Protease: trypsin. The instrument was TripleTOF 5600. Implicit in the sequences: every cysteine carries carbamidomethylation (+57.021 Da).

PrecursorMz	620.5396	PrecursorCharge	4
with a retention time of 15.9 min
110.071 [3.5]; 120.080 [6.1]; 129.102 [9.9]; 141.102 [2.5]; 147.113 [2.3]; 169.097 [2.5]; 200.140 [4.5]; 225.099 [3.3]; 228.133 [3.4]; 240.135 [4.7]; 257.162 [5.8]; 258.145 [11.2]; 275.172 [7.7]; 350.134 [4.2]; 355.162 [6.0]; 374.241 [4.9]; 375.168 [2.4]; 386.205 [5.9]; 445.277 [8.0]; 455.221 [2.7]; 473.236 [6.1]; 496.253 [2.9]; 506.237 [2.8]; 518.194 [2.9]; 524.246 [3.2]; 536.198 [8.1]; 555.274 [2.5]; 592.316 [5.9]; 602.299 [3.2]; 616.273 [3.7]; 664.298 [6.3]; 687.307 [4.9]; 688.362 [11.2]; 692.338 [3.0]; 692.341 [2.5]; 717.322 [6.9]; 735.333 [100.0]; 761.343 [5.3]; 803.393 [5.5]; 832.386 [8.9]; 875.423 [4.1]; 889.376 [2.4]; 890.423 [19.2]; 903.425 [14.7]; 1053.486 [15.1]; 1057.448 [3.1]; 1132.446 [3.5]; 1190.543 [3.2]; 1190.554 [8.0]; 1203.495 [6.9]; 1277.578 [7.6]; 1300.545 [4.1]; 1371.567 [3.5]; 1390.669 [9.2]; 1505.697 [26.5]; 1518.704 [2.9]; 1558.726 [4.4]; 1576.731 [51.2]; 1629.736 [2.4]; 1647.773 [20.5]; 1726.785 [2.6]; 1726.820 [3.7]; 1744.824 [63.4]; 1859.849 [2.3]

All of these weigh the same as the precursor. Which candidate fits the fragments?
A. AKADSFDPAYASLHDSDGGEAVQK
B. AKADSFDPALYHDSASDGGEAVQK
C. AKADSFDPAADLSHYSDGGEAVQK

Option: C; peptide: AKADSFDPAADLSHYSDGGEAVQK. In terms of matched b and y ions, the counts are 17 for A, 18 for B and 22 for C.

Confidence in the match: confident
Peak assignments: immonium H 110.071; immonium F 120.080; y1-H2O 129.102; int(PA-CO) 141.102; y1 147.113; int(PA) 169.097; b2 200.140; int(SH) 225.099; int(VQ) 228.133; int(PAA) 240.135; y2-H2O 257.162; y2-NH3 258.145; y2 275.172; int(DSF) 350.134; int(DPAA) 355.162; y3 374.241; b4 386.205; y4 445.277; b5-H2O 455.221; b5 473.236; b6-H2O 602.299; y7 688.362; b7-H2O 717.322; b7 735.333; y8 803.393; b8 832.386; a9 875.423; y9 890.423; b9 903.425; y10 1053.486; y11 1190.543; y12 1277.578; y13 1390.669; y14 1505.697; y15-H2O 1558.726; y15 1576.731; y16 1647.773; y17-H2O 1726.820; y17 1744.824; y18 1859.849